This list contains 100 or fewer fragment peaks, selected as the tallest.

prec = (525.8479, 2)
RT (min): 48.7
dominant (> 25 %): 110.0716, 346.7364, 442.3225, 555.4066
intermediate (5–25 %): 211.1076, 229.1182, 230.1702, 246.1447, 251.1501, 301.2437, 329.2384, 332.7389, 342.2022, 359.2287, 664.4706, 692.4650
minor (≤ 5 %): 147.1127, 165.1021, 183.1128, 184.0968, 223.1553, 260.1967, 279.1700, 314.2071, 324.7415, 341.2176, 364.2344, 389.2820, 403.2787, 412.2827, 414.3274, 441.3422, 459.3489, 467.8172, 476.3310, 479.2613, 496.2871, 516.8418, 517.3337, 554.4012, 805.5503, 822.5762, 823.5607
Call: [TMT6plex]-VLLHLNL
Confidence: highly likely
Mods: a TMT 6/10/11-plex tag on the N-terminus | Theoretical neutral mass: 1049.6800 Da | Cleavages seen: 5 of 6 | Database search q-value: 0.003 | Protein match: Uncharacterized protein RGD1309453_predicted (Lrrc71, A6J615) | Observed mass: 1049.681 Da | Stretches of unproven order: N6-L7
Fragment matches:
  110.0716 imm(H)
  223.1553 internal LH-CO
  229.1182 y(2)-NH3
  230.1702 intact tag
  246.1447 y(2)
  251.1501 internal LH
  301.2437 a(1)
  329.2384 b(1)
  341.2176 y(3)-H2O
  342.2022 y(3)-NH3
  346.7364 b(4)++
  359.2287 y(3)
  364.2344 internal LLH
  403.2787 b(5)++
  414.3274 a(2)
  442.3225 b(2)
  479.2613 y(4)-NH3
  496.2871 y(4)
  516.8418 p-H2O++
  517.3337 p-NH3++
  555.4066 b(3)
  664.4706 a(4)
  692.4650 b(4)
  805.5503 b(5)

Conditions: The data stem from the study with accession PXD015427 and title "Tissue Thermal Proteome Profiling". Sample source (organism): Rattus norvegicus. Digestion: trypsin. How were the spectra acquired? On Q Exactive, using HCD.